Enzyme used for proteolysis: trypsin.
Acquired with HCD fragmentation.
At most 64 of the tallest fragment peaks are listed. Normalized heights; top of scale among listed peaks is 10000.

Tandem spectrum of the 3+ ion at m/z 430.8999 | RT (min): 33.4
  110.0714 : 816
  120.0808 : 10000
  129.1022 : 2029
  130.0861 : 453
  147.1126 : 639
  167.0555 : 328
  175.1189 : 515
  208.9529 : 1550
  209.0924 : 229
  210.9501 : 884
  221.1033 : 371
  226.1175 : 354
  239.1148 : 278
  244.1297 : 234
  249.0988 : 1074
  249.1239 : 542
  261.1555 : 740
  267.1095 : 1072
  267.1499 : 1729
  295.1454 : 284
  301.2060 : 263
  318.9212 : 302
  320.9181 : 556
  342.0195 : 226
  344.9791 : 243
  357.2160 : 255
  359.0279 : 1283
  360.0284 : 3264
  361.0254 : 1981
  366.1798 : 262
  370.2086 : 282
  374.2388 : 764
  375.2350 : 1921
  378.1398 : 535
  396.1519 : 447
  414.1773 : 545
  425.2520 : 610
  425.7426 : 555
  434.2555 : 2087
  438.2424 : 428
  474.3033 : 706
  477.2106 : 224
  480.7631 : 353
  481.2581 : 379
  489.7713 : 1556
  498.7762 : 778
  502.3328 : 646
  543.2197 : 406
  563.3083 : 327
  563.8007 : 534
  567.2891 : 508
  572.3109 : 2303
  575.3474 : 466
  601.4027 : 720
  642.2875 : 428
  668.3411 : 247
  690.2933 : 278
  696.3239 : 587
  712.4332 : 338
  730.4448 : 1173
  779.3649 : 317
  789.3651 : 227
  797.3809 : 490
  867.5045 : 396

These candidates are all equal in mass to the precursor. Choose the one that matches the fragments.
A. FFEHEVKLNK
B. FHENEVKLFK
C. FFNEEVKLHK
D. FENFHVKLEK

A
Matched b and y ions by option: 13 for A, 3 for B, 4 for C and 2 for D.

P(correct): 99%
Labelled peaks: [(147.1126, "y1"), (261.1555, "y2"), (374.2388, "y3"), (502.3328, "y4"), (601.4027, "y5"), (301.2060, "y5^2"), (730.4448, "y6"), (867.5045, "y7"), (434.2555, "y7^2"), (498.7762, "y8^2"), (572.3109, "y9^2"), (295.1454, "b2"), (690.2933, "b5"), (129.1022, "y1-18"), (130.0861, "y1-17"), (244.1297, "y2-17"), (357.2160, "y3-17"), (712.4332, "y6-18"), (425.2520, "y7-18^2"), (425.7426, "y7-17^2"), (489.7713, "y8-18^2"), (563.3083, "y9-18^2"), (563.8007, "y9-17^2"), (267.1499, "a2"), (239.1148, "internal EH-28"), (249.0988, "internal EH-18"), (267.1095, "internal EH"), (366.1798, "internal HEV"), (378.1398, "internal EHE-18"), (396.1519, "internal EHE"), (414.1773, "internal FEH"), (543.2197, "internal FEHE"), (110.0714, "imm. H"), (120.0808, "imm. F")]